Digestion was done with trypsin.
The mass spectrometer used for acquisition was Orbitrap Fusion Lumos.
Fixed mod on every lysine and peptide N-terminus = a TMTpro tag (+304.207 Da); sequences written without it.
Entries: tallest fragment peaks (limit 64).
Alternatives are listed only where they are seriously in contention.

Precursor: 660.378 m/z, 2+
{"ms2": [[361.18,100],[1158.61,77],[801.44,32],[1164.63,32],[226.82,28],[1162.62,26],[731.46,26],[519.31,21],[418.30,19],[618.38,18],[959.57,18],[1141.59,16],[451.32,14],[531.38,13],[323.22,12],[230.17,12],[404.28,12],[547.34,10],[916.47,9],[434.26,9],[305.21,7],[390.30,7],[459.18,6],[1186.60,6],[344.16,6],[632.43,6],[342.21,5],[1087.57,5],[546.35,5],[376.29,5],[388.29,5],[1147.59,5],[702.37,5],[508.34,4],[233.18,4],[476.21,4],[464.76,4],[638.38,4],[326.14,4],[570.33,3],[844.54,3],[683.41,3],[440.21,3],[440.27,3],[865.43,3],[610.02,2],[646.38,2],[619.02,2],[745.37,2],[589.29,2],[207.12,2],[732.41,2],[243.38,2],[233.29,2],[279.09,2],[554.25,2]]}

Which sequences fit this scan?
VDVLIN(+0.98)GER, 99%

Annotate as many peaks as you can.
305.21 → cleaved tag
344.16 → y3-NH3+
361.18 → y3+
376.29 → a1+
404.28 → b1+
459.18 → y4-NH3+
476.21 → y4+
519.31 → b2+
589.29 → y5+
618.38 → b3+
702.37 → y6+
731.46 → b4+
801.44 → y7+
844.54 → b5+
916.47 → y8+
959.57 → b6+

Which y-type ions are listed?
y3, y4, y5, y6, y7 and y8.

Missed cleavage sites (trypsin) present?
No site was missed.